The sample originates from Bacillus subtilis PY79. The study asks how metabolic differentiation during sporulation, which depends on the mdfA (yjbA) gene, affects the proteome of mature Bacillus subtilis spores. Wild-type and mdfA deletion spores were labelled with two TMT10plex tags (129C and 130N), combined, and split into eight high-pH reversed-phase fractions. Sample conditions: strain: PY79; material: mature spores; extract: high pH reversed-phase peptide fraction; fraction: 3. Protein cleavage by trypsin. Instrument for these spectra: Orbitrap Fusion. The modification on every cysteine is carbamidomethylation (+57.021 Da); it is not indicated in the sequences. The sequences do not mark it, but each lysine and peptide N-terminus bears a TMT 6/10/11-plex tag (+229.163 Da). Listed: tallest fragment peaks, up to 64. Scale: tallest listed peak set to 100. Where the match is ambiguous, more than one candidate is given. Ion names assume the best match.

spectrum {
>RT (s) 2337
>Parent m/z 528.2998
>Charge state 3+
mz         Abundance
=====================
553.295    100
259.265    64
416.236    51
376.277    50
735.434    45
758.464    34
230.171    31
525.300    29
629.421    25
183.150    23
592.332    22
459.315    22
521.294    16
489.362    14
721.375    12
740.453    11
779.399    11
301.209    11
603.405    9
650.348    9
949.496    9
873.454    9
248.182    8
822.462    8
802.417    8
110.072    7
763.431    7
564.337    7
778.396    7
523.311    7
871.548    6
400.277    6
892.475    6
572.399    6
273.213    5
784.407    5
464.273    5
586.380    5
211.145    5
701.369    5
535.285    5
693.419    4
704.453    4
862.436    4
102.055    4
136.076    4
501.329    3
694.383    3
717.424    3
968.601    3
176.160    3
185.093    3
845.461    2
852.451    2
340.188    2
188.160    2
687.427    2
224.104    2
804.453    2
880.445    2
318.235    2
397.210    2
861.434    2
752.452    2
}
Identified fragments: imm E = 102.055 | imm Y = 136.076 | cleaved tag = 230.171 | a1 = 273.213 | b1 = 301.209 | y1 = 376.277 | b2 = 464.273 | y2 = 489.362 | b3 = 521.294 | a4 = 564.337 | y3-NH3 = 586.380 | b4 = 592.332 | y3 = 603.405 | y4-NH3 = 687.427 | y4 = 704.453 | b5 = 721.375 | b6 = 778.396 | b7-H2O = 861.434
Leading candidate: AYGAEGTTNLK
Match confidence: very high
PTMs: only the fixed ones | Share of listed intensity explained: 27% | Bonds covered: 10 of 10 | Protein's organism: Bacillus subtilis | Order not fixed by the main ion series: none